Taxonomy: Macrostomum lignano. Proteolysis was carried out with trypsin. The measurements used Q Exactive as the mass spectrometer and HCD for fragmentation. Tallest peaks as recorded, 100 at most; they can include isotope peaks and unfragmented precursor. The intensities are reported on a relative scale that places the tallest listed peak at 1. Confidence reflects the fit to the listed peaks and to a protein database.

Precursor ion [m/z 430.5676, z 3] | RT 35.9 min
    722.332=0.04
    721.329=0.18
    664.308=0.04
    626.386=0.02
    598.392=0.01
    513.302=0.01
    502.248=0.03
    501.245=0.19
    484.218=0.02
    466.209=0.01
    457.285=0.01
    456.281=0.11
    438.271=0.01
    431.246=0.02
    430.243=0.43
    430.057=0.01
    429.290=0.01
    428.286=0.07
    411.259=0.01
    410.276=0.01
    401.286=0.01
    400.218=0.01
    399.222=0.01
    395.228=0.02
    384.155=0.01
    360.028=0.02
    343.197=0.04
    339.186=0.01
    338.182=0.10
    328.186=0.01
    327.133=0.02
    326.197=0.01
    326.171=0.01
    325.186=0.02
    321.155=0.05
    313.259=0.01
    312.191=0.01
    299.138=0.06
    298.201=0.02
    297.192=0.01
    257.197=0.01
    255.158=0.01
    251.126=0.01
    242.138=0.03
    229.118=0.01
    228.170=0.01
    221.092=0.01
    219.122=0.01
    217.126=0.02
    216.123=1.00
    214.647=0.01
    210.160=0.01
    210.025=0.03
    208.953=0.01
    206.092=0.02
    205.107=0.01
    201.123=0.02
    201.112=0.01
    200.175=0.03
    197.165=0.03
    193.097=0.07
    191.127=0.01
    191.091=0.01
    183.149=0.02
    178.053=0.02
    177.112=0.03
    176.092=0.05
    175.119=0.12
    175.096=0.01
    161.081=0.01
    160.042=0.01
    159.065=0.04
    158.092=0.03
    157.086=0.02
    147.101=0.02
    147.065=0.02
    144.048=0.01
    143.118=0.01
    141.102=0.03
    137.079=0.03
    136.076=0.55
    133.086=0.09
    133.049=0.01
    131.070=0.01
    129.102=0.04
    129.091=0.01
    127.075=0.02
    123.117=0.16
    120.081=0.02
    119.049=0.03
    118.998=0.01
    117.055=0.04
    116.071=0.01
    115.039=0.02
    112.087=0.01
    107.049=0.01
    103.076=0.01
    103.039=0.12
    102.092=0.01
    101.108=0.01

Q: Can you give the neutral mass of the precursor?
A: The expression (m/z − 1.00728) × 3 evaluates to 1288.681 Da.

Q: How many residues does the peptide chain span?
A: Residue count: 10.

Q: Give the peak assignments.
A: 101.11 a1 | 112.09 imm. R-NH3 | 136.08 imm. Y | 137.08 imm. Y isotope | 158.09 y1-NH3 | 161.08 y2-NH3++ | 175.12 y1 | 200.18 a2 | 210.16 b2-H2O | 228.17 b2 | 251.13 y3++ | 321.16 y2-NH3 | 325.19 b3-H2O | 326.17 b3-NH3 | 328.19 internal VDI | 338.18 y2 | 339.19 y2 isotope | 343.20 b3 | 384.16 internal GYY | 395.23 b7++ | 399.22 internal DILG | 428.29 a4 | 429.29 a4 isotope | 438.27 b4-H2O | 456.28 b4 | 457.29 b4 isotope | 484.22 y3-NH3 | 501.25 y3 | 502.25 y3 isotope | 598.39 a6 | 626.39 b6 | 664.31 y4 | 721.33 y5 | 722.33 y5 isotope

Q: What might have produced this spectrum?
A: KVDILGYYYR [almost certain, 99%]

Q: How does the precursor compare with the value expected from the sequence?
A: With a calculated m/z of 430.5678, the error comes to -0.5 ppm.

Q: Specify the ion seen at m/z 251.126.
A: m/z 251.126 is labelled y3++, which refers to the last 3 residues (YYR), charge 2+.

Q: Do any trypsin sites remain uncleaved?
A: 1 missed, following K1.